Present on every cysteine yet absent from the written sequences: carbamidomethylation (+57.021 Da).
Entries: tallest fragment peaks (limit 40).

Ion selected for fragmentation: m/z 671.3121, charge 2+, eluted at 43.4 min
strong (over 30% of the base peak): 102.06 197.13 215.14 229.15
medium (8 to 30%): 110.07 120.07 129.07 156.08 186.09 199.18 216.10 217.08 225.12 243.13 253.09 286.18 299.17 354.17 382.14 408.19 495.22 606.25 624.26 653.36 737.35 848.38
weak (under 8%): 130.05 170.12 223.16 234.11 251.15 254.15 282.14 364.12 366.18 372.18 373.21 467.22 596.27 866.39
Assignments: {"y1": 120.07, "y2": 234.11, "b2": 243.13, "b3": 372.18, "b7": 866.39, "y2-18": 216.10, "y2-17": 217.08, "y5-17": 596.27, "b2-18": 225.12, "b3-18": 354.17, "b7-18": 848.38, "a1": 102.06, "a2": 215.14, "internal-HI-28": 223.16, "internal-HI": 251.15, "internal-DH": 253.09, "internal-EDH-18": 364.12, "internal-DHI": 366.18, "internal-EDH": 382.14, "internal-LEDH": 495.22, "Imm-H": 110.07}
Best hit: EIELEDHIENT, confident, 99%
Mods: none
Formula: C56H88N14O24
Theoretical neutral mass: 1340.6096 Da
Precursor mass error: +0.0 ppm
Intensity explained: 55%
Bond coverage: 5 of 10
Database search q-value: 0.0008
Precursor neutral mass: 1340.610 Da
Termini: one end was not made by the enzyme
Order not fixed by the main ion series: E1-I2, L4-H7, I8-E9

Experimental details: Derived from Synechococcus elongatus PCC 7942 = FACHB-805. Experimental condition: strain: PCC 7942; material: isolated thylakoid membranes; genotype: wild type; medium: BG11; treatment: growth light (40 µmol photons m-2 s-1); time: 14 days. For digestion, trypsin was used. The measurements were made on Q Exactive.